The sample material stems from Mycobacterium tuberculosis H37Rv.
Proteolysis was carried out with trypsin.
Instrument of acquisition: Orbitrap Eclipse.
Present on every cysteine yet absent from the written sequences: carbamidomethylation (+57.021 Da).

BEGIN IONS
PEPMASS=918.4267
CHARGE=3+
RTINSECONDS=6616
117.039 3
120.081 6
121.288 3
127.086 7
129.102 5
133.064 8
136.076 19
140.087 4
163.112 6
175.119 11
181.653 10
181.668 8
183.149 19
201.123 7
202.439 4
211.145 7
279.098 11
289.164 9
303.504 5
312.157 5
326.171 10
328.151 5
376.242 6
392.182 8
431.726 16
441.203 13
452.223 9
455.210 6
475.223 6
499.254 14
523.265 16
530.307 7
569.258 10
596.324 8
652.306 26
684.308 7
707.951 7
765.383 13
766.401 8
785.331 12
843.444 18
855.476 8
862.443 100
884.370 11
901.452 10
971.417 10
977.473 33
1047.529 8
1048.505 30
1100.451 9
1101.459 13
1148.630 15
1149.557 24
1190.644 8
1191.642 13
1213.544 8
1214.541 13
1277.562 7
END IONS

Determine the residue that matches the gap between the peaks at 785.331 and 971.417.
Difference 186.086, in line with tryptophan (W) (residue mass 186.079).

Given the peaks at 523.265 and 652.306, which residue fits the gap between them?
Observed difference: 129.041. Matching residue: glutamate (E). Residue mass: 129.043.

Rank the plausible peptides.
TDPLDDQWELYDLTADPIEAYNR
Reliability: 99%

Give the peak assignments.
862.44: y7 | 977.47: y8 | 1048.51: y9 | 652.31: y5 | 1149.56: y10 | 136.08: Y immonium | 183.15: internal PL-CO | 431.73: y7++ | 523.27: y4 | 765.38: y6 | 785.33: b7 | 175.12: y1 | 279.10: internal YD | 569.26: internal PLDDQ | 971.42: b8 | 326.17: internal DPL | 452.22: y3 | 1100.45: b9 | 289.16: y2 | 1213.54: b10 | 392.18: internal LYD | 211.15: internal PL